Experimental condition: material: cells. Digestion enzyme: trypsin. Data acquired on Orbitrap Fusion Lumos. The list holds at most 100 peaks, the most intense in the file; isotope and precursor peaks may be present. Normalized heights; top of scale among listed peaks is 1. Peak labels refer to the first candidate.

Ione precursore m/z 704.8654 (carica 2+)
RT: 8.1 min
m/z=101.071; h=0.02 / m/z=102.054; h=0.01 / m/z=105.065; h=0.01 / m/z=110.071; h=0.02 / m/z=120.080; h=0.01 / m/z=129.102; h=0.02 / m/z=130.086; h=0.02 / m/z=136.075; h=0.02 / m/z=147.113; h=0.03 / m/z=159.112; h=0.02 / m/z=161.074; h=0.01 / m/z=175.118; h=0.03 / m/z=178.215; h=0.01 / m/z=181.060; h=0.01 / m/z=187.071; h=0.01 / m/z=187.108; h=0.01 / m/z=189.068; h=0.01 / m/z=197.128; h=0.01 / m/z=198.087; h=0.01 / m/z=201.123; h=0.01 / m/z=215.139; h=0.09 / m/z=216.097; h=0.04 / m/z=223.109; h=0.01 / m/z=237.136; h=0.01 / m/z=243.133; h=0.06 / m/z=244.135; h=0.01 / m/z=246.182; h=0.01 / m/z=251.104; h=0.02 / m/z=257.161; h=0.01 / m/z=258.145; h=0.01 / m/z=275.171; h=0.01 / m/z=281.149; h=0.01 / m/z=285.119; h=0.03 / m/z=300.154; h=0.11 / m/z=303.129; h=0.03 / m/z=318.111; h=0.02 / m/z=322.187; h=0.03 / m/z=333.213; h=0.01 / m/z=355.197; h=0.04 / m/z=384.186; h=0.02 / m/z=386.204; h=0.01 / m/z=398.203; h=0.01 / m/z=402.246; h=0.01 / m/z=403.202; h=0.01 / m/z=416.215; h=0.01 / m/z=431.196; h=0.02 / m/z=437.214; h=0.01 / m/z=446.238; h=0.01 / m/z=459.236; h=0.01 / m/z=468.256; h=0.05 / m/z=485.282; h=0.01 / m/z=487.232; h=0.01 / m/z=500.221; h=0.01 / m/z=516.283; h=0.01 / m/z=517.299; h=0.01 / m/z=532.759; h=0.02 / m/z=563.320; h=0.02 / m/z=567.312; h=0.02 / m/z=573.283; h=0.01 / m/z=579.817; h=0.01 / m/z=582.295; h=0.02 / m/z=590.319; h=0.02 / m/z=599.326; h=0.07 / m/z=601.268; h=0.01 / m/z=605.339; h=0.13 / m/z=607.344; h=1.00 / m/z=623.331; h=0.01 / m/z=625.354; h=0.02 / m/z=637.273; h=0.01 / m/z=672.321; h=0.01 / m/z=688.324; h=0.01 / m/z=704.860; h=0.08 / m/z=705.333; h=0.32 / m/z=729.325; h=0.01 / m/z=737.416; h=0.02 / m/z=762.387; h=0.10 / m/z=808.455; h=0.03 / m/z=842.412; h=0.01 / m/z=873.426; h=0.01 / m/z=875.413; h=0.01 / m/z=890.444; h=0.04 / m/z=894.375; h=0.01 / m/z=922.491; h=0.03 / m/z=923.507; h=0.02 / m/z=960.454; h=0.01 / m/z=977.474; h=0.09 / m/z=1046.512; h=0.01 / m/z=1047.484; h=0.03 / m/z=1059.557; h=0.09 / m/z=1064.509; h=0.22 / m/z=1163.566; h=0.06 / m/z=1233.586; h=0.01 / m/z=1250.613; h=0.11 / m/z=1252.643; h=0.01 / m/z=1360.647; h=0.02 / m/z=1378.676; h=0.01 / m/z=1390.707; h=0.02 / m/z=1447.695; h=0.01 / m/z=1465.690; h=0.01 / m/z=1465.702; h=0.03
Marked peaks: immonium H at 110.071 | immonium F at 120.080 | y1-H2O at 129.102 | y1-NH3 at 130.086 | immonium Y at 136.075 | y1 at 147.113 | a2 at 223.109 | y2 at 246.182 | b2 at 251.104 | y3 at 333.213 | a4 at 459.236 | b4 at 487.232 | y5 at 567.312 | b11-H2O++ at 573.283 | y11++ at 579.817 | b5 at 601.268 | y12++ at 623.331 | b6 at 672.321 | precursor++ at 704.860 | b7 at 729.325 | y7 at 737.416 | y8 at 808.455 | b8 at 842.412 | y9 at 922.491 | y10 at 1059.557 | b11 at 1163.566
Likeliest peptide: YSVHNAGISFSVK [probable, 90%]
PTMs: none | Error: +1.1 ppm | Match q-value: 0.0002 | Neutral mass: 1407.716 Da